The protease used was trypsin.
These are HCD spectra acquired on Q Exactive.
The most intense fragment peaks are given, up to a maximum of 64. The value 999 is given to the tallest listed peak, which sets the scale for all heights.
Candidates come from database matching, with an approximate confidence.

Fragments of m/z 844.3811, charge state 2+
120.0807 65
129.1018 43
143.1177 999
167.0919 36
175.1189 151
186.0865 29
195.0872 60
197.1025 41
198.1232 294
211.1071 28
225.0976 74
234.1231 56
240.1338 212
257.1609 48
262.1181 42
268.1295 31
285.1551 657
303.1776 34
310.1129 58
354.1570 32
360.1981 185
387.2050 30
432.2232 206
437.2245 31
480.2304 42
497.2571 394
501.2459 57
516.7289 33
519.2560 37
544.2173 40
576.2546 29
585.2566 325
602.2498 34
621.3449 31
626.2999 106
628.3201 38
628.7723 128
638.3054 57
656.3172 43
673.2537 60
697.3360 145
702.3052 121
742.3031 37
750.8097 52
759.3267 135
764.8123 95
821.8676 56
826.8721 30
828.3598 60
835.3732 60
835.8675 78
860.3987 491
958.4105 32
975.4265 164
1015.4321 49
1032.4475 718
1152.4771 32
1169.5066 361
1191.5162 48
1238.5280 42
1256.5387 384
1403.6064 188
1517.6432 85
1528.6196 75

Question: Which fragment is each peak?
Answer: 175.1189: y1 +R, 303.1776: y2 +Q, 360.1981: y3 +G, 497.2571: y4 +H, 626.2999: y5 +E, 697.3360: y6 +A, 860.3987: y7 +Y, 975.4265: y8 +D, 1032.4475: y9 +G, 516.7289: y9^2, 1169.5066: y10 +H, 585.2566: y10^2, 1256.5387: y11 +S, 628.7723: y11^2, 1403.6064: y12 +F, 702.3052: y12^2, 1517.6432: y13 +N, 759.3267: y13^2, 285.1551: b2 +[Carbamidomethyl]-LN, 432.2232: b3 +F, 519.2560: b4 +S, 656.3172: b5 +H, 828.3598: b7 +GD, 480.2304: y4-NH3, 1152.4771: y10-NH3, 576.2546: y10-H2O^2, 1238.5280: y11-H2O, 750.8097: y13-NH3^2, 268.1295: b2-NH3, 501.2459: b4-H2O, 638.3054: b5-H2O, 143.1177: a1, 257.1609: a2, 628.3201: a5, 835.3732: precursor-H2O^2, 835.8675: precursor-NH3^2, 167.0919: internal-HG-CO, 186.0865: internal-GQ, 195.0872: internal-HG, 197.1025: internal-SH-CO, 225.0976: internal-SH, 234.1231: internal-NF-CO, 262.1181: internal-NF, 310.1129: internal-HGD, 120.0807: imm F

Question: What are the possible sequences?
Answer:
1) [Carbamidomethyl]-LNFSHGDYAEHGQR - 0.85

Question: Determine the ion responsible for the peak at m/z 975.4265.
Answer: m/z 975.4265 is due to y8, that is, the last 8 residues (DYAEHGQR), charge 1+.

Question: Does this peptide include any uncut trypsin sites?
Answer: Zero.

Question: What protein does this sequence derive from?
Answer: Pyruvate kinase I (pykF, P0AD62), residues 33 to 46.

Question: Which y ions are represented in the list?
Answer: y1, y2, y3, y4, y5, y6, y7, y8, y9, y10, y11, y12 and y13.